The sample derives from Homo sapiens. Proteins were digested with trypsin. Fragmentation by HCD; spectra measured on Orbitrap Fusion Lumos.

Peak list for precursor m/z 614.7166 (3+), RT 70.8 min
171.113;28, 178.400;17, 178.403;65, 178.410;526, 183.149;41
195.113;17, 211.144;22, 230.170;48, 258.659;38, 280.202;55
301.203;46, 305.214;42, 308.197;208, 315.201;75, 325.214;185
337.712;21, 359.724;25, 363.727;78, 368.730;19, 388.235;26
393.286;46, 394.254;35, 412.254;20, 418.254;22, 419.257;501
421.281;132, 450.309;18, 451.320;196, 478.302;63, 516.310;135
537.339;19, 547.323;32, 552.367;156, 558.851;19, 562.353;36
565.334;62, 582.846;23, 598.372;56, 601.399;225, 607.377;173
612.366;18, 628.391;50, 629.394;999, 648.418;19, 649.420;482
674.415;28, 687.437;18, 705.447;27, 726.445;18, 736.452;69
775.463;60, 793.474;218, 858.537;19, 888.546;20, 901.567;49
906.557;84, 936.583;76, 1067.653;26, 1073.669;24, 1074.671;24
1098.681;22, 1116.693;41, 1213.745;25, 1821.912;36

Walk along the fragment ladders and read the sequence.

Precursor record: m/z 614.7166 | charge 3+ | neutral mass 1841.128 Da.

We read the y series from the C-terminus, starting from water plus a proton (19.018):
y1 451.320: +432.302 = K(+304.21)
y2 552.367: +101.047 = T
y3 649.420: +97.053 = P
y4 736.452: +87.032 = S
y5 793.474: +57.022 = G
y6 906.557: +113.083 = L/I
y8 1116.693: +210.136 = possibly L/I + P
y9 1213.745: +97.052 = P
Subtract the last y ion from the whole peptide (MH+): 628.39 = a stretch that the mass alone does not identify

With a proton (1.007) as the starting point, the b ladder from the N-terminus reads:
b1 419.257: +418.250 = N with the terminal +304.21
b2 516.310: +97.053 = P
b3 629.394: +113.084 = L/I
b4 726.445: +97.051 = P
b6 936.583: +210.138 = possibly L/I + P

Putting the steps together: (+304.21)-NPLP[210.138]LGSPTK(+304.21). This is not a full sequence. L stands for leucine or isoleucine, which have the same mass.

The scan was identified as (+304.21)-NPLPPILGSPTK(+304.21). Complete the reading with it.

PI weighs 210.137, for the gap of 210.138.
The peptide's calculated mass is 1841.127 Da.

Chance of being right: 0.99
Annotation: 171.11 (internal-LG) | 183.15 (internal-PL-CO) | 195.11 (internal-PP) | 211.14 (internal-PL) | 305.21 (tag ion) | 308.20 (internal-PLP) | 325.21 (y3^2) | 359.72 (y4-H2O^2) | 368.73 (y4^2) | 388.24 (y5-H2O^2) | 419.26 (b1) | 421.28 (internal-LPPI) | 451.32 (y1) | 478.30 (internal-PPILG) | 516.31 (b2) | 552.37 (y2) | 558.85 (y8^2) | 565.33 (internal-PPILGS) | 598.37 (y9-H2O^2) | 601.40 (a3) | 607.38 (y9^2) | 612.37 (b3-NH3) | 629.39 (b3) | 649.42 (y3) | 726.45 (b4) | 736.45 (y4) | 775.46 (y5-H2O) | 793.47 (y5) | 888.55 (y6-H2O) | 906.56 (y6) | 936.58 (b6) | 1098.68 (y8-H2O) | 1116.69 (y8) | 1213.75 (y9)